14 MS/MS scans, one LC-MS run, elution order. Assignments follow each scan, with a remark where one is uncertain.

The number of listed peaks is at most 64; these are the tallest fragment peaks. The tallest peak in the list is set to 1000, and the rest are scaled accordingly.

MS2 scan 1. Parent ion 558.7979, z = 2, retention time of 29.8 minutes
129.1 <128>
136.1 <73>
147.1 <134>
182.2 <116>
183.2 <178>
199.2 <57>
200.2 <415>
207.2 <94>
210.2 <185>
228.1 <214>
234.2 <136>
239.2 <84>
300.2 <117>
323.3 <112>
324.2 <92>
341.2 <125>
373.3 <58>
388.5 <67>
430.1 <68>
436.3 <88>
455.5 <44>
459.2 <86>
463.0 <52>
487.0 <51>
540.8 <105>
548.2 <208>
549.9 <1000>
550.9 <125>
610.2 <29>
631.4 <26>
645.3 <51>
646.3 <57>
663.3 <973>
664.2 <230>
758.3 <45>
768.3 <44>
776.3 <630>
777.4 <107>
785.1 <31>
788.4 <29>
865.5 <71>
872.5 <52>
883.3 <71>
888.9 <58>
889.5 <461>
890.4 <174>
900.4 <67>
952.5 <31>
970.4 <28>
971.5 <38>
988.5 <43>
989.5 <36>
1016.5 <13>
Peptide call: QVILN(+0.98)GQESK, almost certain, 98%
Interpreted peaks: 129.1 is y1-H2O+ | 147.1 is y1+ | 200.2 is a2+ | 210.2 is b2-H2O+ | 228.1 is b2+ | 234.2 is y2+ | 323.3 is b3-H2O+ or y6-H2O++ | 341.2 is b3+ | 436.3 is b4-H2O+ | 548.2 is y5+ | 549.9 is precursor-H2O++ | 645.3 is y6-H2O+ | 646.3 is y6-NH3+ | 663.3 is y6+ | 664.2 is y6+ M+1 | 758.3 is y7-H2O+ | 776.3 is y7+ | 777.4 is y7+ M+1 | 865.5 is b8-H2O+ | 872.5 is y8-NH3+ | 883.3 is b8+ | 889.5 is y8+ | 890.4 is y8+ M+1 | 952.5 is b9-H2O+ | 971.5 is y9-NH3+ | 988.5 is y9+

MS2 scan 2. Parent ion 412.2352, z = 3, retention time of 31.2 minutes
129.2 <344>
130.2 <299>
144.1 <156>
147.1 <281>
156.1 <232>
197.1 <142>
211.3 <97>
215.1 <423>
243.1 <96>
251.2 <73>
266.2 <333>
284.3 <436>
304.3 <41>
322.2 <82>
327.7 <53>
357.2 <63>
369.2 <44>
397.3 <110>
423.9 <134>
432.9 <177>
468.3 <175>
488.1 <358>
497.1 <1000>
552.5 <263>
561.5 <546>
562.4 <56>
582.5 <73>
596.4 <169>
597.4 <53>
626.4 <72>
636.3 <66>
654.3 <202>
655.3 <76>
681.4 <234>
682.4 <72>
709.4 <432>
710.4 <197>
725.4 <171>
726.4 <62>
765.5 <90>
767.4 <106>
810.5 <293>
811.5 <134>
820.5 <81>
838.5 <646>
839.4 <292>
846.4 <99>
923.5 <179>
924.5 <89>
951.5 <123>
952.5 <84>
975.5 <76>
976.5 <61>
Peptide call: (+42.01)-AEARPSIAIHK, highly likely, 85%
Interpreted peaks: 129.2 is y1-H2O+ | 147.1 is y1+ | 215.1 is a2+ | 243.1 is b2+ | 266.2 is y2-H2O+ | 284.3 is y2+ or b5++ | 327.7 is b6++ | 397.3 is y3+ | 468.3 is y4+ | 488.1 is y9-H2O++ | 497.1 is y9++ | 552.5 is y10-H2O++ | 561.5 is y10++ | 636.3 is b6-H2O+ | 654.3 is b6+ | 655.3 is b6+ M+1 | 765.5 is y7+ | 767.4 is b7+ | 820.5 is b8-H2O+ | 838.5 is b8+ | 839.4 is b8+ M+1 | 951.5 is b9+ | 952.5 is b9+ M+1 | 975.5 is y9-NH3+

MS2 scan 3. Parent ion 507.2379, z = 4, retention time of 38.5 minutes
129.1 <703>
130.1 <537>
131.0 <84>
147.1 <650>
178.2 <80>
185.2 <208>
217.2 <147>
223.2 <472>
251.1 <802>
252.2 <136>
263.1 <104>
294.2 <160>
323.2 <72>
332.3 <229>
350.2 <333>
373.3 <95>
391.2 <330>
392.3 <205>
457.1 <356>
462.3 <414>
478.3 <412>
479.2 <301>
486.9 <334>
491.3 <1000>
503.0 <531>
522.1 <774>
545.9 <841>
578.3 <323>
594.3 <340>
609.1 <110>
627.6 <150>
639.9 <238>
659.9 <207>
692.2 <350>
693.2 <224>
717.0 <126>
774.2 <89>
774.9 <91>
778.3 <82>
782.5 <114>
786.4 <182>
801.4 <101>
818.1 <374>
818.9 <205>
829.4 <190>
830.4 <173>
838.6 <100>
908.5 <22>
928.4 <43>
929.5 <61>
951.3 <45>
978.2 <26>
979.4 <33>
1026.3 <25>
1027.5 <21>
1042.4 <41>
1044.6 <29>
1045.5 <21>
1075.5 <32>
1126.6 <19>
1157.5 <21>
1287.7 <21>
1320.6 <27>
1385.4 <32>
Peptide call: HLVEN(+0.98)NKDM(+15.99)VHDDAPFK, highly likely, 90% / HLVENN(+0.98)KDM(+15.99)VHDDAPFK, less likely, 5%
Localization is not certain.
Interpreted peaks, taking the likeliest candidate: 129.1 is y1-H2O+ | 147.1 is y1+ | 223.2 is a2+ | 251.1 is b2+ | 294.2 is y2+ | 350.2 is b3+ | 391.2 is y3+ | 462.3 is y4+ | 478.3 is y12+++ | 503.0 is precursor-H2O++++ | 545.9 is b14+++ | 578.3 is b15+++ | 594.3 is b5+ | 627.6 is b16+++ | 659.9 is y11++ | 692.2 is y6+ | 717.0 is y12++ | 774.2 is y13++ or b13-H2O++ | 818.1 is b14++ | 829.4 is y7+ | 838.6 is y14++ | 928.4 is y8+ | 1075.5 is y9+

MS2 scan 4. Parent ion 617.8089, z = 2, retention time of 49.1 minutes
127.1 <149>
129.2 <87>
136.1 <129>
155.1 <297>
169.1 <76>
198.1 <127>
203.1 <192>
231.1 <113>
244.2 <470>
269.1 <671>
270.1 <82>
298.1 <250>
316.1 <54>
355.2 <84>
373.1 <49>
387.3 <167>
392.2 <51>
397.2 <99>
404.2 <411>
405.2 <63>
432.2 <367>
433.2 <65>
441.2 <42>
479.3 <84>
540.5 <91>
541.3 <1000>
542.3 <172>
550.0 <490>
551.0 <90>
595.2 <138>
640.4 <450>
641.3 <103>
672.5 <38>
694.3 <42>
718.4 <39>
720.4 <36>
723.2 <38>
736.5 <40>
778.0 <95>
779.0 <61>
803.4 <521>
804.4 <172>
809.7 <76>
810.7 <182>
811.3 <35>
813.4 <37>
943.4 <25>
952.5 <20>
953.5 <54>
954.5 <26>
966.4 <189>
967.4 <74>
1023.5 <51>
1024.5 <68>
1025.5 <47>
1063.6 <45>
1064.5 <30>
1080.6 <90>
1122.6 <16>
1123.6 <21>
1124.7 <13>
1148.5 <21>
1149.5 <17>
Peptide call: (+26.02)-AGNYYVPAEPK, highly likely, 85%
Interpreted peaks: 127.1 is a2+ | 129.2 is y1-H2O+ | 136.1 is immonium Y | 155.1 is b2+ | 244.2 is y2+ | 269.1 is b3+ | 355.2 is y3-H2O+ | 373.1 is y3+ | 404.2 is a4+ | 432.2 is b4+ | 433.2 is b4+ M+1 | 541.3 is y5+ | 542.3 is y5+ M+1 | 595.2 is b5+ | 640.4 is y6+ | 641.3 is y6+ M+1 | 694.3 is b6+ | 803.4 is y7+ | 804.4 is y7+ M+1 | 966.4 is y8+ | 967.4 is y8+ M+1 | 1063.6 is y9-NH3+ | 1064.5 is y9-NH3+ M+1 | 1080.6 is y9+

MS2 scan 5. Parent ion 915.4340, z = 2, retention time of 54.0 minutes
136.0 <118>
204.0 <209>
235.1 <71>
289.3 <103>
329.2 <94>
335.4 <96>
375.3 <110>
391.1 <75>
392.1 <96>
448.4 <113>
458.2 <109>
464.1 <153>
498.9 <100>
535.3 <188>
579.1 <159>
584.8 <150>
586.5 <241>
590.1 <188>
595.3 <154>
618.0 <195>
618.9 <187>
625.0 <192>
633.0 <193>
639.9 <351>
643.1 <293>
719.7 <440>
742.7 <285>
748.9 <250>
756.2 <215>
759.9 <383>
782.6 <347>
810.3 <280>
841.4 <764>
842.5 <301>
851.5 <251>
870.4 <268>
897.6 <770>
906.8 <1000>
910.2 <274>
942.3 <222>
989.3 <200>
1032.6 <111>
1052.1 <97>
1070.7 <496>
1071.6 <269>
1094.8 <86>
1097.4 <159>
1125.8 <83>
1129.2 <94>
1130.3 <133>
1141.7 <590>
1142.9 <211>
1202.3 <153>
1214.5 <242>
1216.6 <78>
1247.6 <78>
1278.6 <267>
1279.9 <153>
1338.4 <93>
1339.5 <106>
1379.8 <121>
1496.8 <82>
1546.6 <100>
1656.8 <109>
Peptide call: (+42.01)-EYGC(+57.02)HAQTPQIQSIR, more likely than not, 75%
Interpreted peaks: 136.0 is immonium Y | 375.3 is y3+ | 392.1 is b3+ | 639.9 is y11++ | 719.7 is y12++ | 759.9 is b6+ | 841.4 is y7+ | 842.5 is y7+ M+1 | 870.4 is b7-H2O+ | 906.8 is precursor-H2O++ | 942.3 is y8+ | 989.3 is b8+ | 1070.7 is y9+ | 1071.6 is y9+ M+1 | 1141.7 is y10+ | 1142.9 is y10+ M+1 | 1214.5 is b10+ | 1278.6 is y11+

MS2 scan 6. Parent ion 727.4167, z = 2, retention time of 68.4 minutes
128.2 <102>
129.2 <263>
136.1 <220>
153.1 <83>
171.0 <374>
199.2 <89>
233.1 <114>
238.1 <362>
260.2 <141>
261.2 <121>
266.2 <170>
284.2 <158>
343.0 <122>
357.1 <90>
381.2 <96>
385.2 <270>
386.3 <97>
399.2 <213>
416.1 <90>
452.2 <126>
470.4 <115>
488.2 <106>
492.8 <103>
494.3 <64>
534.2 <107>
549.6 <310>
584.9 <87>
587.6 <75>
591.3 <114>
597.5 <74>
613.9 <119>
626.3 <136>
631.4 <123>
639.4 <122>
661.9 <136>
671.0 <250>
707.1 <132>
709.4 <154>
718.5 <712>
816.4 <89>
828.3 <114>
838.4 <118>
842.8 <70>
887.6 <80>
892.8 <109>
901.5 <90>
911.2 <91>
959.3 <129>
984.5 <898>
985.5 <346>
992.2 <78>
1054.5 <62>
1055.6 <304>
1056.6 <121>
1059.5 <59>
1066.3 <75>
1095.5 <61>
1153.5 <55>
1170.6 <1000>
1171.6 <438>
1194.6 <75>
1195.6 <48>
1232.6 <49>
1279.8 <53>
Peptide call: (+42.01)-IKDAPAQTVEVLK, about even, 55% / IK(+42.01)DAPAQTVEVLK, less likely, 25%
Localization is not certain.
Interpreted peaks, taking the likeliest candidate: 128.2 is a1+ | 260.2 is y2+ | 266.2 is b2-H2O+ | 284.2 is b2+ | 381.2 is b3-H2O+ | 399.2 is b3+ | 452.2 is b4-H2O+ | 488.2 is y4+ | 492.8 is y9++ | 718.5 is precursor-H2O++ | 816.4 is y7+ | 887.6 is y8+ | 984.5 is y9+ | 985.5 is y9+ M+1 | 1055.6 is y10+ | 1056.6 is y10+ M+1 | 1095.5 is b10+ | 1153.5 is y11-NH3+ | 1170.6 is y11+ | 1171.6 is y11+ M+1 | 1194.6 is b11+ | 1195.6 is b11+ M+1 | 1279.8 is a12+

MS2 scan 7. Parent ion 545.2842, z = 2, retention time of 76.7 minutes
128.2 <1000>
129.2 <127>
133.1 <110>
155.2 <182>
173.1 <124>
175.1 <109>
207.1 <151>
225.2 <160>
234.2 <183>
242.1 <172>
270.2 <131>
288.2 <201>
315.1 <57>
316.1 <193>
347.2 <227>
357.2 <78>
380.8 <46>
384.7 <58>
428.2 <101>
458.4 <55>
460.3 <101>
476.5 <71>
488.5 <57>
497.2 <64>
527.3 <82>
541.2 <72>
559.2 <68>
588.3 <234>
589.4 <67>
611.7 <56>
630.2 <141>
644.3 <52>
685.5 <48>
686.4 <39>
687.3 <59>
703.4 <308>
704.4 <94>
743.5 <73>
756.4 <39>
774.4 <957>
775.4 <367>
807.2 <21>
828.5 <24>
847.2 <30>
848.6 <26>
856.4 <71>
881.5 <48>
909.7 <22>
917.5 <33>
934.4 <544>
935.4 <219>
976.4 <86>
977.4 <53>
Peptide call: (+42.01)-IC(+57.02)ADGALLSK, highly likely, 90%
Interpreted peaks: 128.2 is a1+ | 234.2 is y2+ | 288.2 is a2+ | 316.1 is b2+ | 347.2 is y3+ | 460.3 is y4+ | 541.2 is b5-H2O+ | 559.2 is b5+ | 588.3 is y6+ | 589.4 is y6+ M+1 | 630.2 is b6+ | 703.4 is y7+ | 704.4 is y7+ M+1 | 756.4 is y8-H2O+ | 774.4 is y8+ | 775.4 is y8+ M+1 | 828.5 is a8+ | 856.4 is b8+ | 917.5 is y9-NH3+ | 934.4 is y9+ | 935.4 is y9+ M+1

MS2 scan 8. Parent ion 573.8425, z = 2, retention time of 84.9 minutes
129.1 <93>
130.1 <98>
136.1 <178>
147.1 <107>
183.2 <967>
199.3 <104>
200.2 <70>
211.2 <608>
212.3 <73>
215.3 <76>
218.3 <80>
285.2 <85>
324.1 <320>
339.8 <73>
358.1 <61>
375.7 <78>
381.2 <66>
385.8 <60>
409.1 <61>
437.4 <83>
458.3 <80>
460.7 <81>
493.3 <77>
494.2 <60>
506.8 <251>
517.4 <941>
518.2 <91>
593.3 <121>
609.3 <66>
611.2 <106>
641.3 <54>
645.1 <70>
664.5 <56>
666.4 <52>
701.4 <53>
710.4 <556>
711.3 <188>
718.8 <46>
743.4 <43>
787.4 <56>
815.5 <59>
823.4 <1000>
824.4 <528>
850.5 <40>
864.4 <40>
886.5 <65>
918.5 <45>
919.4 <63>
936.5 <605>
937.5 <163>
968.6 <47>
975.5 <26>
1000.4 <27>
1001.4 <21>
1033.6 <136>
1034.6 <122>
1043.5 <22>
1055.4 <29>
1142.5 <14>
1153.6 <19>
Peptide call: LPIIVTT(+27.99)YAK, about even, 60% / LPIIVT(+27.99)TYAK, less likely, 25%
Localization is not certain.
Interpreted peaks, taking the likeliest candidate: 129.1 is y1-H2O+ | 130.1 is y1-NH3+ | 136.1 is immonium Y | 147.1 is y1+ | 183.2 is a2+ | 211.2 is b2+ | 218.3 is y2+ | 324.1 is b3+ | 381.2 is y3+ | 437.4 is b4+ | 493.3 is y4-NH3+ | 517.4 is y9++ | 593.3 is y5-H2O+ | 611.2 is y5+ | 710.4 is y6+ | 711.3 is y6+ M+1 | 823.4 is y7+ | 824.4 is y7+ M+1 | 918.5 is y8-H2O+ | 919.4 is y8-NH3+ | 936.5 is y8+ | 937.5 is y8+ M+1 | 1000.4 is b9+ | 1001.4 is b9+ M+1 | 1033.6 is y9+

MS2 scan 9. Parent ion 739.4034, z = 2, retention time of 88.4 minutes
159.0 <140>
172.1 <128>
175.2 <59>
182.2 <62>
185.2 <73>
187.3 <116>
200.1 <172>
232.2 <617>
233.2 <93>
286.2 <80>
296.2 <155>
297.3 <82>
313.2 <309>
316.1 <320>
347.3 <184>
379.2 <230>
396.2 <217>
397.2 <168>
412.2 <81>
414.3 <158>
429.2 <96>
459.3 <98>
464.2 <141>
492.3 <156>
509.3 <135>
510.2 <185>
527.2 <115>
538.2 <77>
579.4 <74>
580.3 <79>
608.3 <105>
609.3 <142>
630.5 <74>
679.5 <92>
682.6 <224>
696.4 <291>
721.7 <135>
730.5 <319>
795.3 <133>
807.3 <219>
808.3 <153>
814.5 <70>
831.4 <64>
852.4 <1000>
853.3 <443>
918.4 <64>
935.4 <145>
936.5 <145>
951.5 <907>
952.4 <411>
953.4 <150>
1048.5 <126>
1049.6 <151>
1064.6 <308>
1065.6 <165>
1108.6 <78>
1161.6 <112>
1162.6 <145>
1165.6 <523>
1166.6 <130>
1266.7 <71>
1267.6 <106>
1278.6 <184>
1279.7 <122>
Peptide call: QALTLVGVSVYN(+0.98)GR, almost certain, 98%
Interpreted peaks: 172.1 is a2+ | 175.2 is y1+ | 182.2 is b2-H2O+ | 200.1 is b2+ | 232.2 is y2+ | 296.2 is b3-NH3+ | 313.2 is b3+ | 347.3 is y3+ | 396.2 is b4-H2O+ | 414.3 is b4+ | 492.3 is y4-H2O+ | 509.3 is b5-H2O+ | 510.2 is y4+ | 527.2 is b5+ | 608.3 is b6-H2O+ | 609.3 is y5+ or b6-NH3+ | 696.4 is y6+ | 730.5 is precursor-H2O++ | 795.3 is y7+ | 852.4 is y8+ | 853.3 is y8+ M+1 | 951.5 is y9+ | 952.4 is y9+ M+1 | 1064.6 is y10+ | 1065.6 is y10+ M+1 | 1165.6 is y11+ | 1166.6 is y11+ M+1 | 1278.6 is y12+ | 1279.7 is y12+ M+1

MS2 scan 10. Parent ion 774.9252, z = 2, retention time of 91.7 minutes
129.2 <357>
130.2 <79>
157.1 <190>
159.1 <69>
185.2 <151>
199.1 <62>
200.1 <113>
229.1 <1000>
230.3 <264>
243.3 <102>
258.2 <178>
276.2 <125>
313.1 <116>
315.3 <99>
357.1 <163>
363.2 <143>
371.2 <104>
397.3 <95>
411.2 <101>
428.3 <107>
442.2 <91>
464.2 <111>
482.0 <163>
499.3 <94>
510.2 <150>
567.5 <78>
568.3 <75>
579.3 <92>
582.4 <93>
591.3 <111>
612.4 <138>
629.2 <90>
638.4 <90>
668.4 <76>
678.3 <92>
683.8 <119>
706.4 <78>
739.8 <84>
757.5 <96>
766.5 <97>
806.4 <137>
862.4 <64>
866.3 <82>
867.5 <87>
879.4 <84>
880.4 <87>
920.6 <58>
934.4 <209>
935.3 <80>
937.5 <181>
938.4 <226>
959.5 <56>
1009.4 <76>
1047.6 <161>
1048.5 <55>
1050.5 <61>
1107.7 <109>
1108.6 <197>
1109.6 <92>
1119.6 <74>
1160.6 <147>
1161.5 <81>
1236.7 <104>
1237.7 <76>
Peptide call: ALQEGIAFQYAKPL, almost certain, 99%
Interpreted peaks: 157.1 is a2+ | 185.2 is b2+ | 229.1 is y2+ | 313.1 is b3+ | 357.1 is y3+ | 411.2 is y4-NH3+ | 428.3 is y4+ | 442.2 is b4+ | 482.0 is b5-NH3+ | 499.3 is b5+ | 591.3 is y5+ | 612.4 is b6+ | 866.3 is y7+ | 920.6 is y8-NH3+ | 937.5 is y8+ | 1050.5 is y9+ | 1107.7 is y10+ | 1236.7 is y11+ | 1237.7 is y11+ M+1

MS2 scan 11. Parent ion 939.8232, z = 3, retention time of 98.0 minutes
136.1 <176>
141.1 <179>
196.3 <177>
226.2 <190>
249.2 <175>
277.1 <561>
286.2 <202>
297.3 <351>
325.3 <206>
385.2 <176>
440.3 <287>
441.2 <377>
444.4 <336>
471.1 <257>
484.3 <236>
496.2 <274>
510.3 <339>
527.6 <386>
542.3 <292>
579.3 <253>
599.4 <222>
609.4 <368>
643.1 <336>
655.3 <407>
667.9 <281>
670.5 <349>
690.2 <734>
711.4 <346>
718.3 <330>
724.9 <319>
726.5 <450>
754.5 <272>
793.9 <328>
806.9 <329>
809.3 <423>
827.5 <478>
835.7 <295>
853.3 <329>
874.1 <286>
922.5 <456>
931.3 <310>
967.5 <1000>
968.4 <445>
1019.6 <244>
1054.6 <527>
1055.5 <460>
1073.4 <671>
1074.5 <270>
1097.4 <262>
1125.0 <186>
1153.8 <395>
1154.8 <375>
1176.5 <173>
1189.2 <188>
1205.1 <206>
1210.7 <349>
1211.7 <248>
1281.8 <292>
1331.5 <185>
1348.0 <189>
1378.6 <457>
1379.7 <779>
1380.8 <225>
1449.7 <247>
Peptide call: FEYANGVVGK(+57.02)VFAPAGVSPTVMNLHR, less likely, 30%
Interpreted peaks: 136.1 is immonium Y | 249.2 is a2+ | 277.1 is b2+ | 385.2 is y6++ | 440.3 is b3+ | 484.3 is y8++ or y14+++ | 670.5 is y5+ | 690.2 is y13++ | 793.9 is y23+++ | 967.5 is y8+ | 968.4 is y8+ M+1 | 1054.6 is y9+ | 1097.4 is y21++ | 1153.8 is y10+ or y22++ | 1210.7 is y11+ | 1211.7 is y11+ M+1 | 1281.8 is y12+ | 1378.6 is y13+ | 1449.7 is y14+

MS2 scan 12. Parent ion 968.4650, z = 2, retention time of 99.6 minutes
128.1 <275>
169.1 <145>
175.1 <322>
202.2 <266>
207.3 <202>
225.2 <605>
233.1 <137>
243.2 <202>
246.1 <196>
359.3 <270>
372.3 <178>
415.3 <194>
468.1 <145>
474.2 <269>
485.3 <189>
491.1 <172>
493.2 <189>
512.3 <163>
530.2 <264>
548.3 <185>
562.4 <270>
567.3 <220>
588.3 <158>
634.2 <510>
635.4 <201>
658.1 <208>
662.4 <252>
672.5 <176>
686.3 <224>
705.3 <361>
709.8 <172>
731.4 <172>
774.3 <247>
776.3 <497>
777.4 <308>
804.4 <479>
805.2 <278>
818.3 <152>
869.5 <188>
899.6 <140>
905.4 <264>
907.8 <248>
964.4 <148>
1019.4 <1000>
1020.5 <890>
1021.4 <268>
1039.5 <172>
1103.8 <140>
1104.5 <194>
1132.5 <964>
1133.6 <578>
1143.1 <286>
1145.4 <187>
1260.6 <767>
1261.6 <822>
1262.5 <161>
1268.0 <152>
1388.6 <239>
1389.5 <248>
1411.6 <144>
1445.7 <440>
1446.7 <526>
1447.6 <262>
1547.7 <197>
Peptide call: (+42.01)-LSFTGQQINEAAC(+57.02)DLAR, more likely than not, 80%
Interpreted peaks: 128.1 is a1+ | 175.1 is y1+ | 225.2 is b2-H2O+ | 243.2 is b2+ | 246.1 is y2+ | 359.3 is y3+ | 372.3 is b3-H2O+ | 474.2 is y4+ | 530.2 is b5-H2O+ | 548.3 is b5+ | 634.2 is y5+ | 635.4 is y5+ M+1 | 705.3 is y6+ | 774.3 is y14++ | 776.3 is y7+ | 777.4 is y7+ M+1 | 804.4 is b7+ | 805.2 is b7+ M+1 | 905.4 is y8+ | 1019.4 is y9+ | 1132.5 is y10+ | 1133.6 is y10+ M+1 | 1260.6 is y11+ | 1388.6 is y12+ | 1389.5 is y12+ M+1 | 1445.7 is y13+

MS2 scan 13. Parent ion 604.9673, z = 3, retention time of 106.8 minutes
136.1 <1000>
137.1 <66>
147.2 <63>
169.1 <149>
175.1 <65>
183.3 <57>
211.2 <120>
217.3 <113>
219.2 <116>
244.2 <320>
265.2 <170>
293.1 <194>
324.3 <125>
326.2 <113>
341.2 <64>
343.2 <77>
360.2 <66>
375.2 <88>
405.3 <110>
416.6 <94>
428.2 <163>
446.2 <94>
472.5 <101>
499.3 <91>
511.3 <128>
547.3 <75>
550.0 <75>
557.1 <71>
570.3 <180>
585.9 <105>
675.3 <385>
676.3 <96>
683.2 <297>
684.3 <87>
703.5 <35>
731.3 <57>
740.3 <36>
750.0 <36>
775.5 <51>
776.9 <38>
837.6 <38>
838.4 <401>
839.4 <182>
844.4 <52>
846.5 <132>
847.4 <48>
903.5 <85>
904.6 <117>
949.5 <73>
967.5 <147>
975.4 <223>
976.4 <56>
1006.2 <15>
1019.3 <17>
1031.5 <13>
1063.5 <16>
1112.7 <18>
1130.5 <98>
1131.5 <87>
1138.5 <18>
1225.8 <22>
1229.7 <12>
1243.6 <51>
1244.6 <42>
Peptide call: LMDPLLYEYAGTW(+15.99)PK, more likely than not, 75%
Interpreted peaks: 136.1 is immonium Y | 147.2 is y1+ | 244.2 is y2+ | 360.2 is b3+ | 428.2 is y3-H2O+ | 446.2 is y3+ | 547.3 is y4+ | 570.3 is b5+ | 675.3 is y6+ | 676.3 is y6+ M+1 | 838.4 is y7+ | 839.4 is y7+ M+1 | 846.5 is b7+ | 847.4 is b7+ M+1 | 949.5 is y8-H2O+ | 967.5 is y8+ | 975.4 is b8+ | 976.4 is b8+ M+1 | 1130.5 is y9+ | 1131.5 is y9+ M+1 | 1138.5 is b9+ | 1243.6 is y10+ | 1244.6 is y10+ M+1

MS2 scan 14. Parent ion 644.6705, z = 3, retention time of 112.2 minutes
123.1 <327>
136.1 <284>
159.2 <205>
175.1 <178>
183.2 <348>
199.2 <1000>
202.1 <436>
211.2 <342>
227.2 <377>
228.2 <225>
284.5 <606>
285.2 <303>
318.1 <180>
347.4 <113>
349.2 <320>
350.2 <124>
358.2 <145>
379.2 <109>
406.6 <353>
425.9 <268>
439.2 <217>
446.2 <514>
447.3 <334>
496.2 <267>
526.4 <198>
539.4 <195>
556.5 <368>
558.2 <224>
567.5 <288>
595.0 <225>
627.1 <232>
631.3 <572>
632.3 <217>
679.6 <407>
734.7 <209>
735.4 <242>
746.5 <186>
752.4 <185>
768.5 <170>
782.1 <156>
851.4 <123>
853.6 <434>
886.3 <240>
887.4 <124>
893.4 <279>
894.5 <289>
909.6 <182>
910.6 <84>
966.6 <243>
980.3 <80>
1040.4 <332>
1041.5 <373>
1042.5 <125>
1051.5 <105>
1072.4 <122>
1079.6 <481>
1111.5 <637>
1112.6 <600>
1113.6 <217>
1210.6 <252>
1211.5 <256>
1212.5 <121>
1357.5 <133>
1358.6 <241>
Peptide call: LLGYQFVAFFDK(+57.02)PSSR, more likely than not, 70%
Interpreted peaks: 136.1 is immonium Y | 175.1 is y1+ | 199.2 is a2+ | 227.2 is b2+ | 349.2 is y3+ | 446.2 is y4+ | 496.2 is y12+++ | 556.5 is y9++ | 558.2 is b5-NH3+ | 631.3 is y5+ | 632.3 is y5+ M+1 | 679.6 is y11++ | 746.5 is y6+ | 853.6 is y14++ | 893.4 is y7+ | 1040.4 is y8+ | 1111.5 is y9+ | 1210.6 is y10+

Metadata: The sample under study is from Danio rerio. The study characterises extracellular vesicles (exosomes) in zebrafish using CD63-pHluorin as a marker. EVs from cultured zebrafish fibroblasts were profiled first. Then EVs from dissociated 3 dpf embryos expressing CD63-pHluorin in the yolk syncytial layer were enriched by GFP-trap and compared with a background pull-down from non-expressing control embryos. Recorded for this sample: material: extracellular vesicles. Proteins were digested with trypsin. Acquired on LTQ Orbitrap with HCD. Fragment tolerance: 0.5 m/z.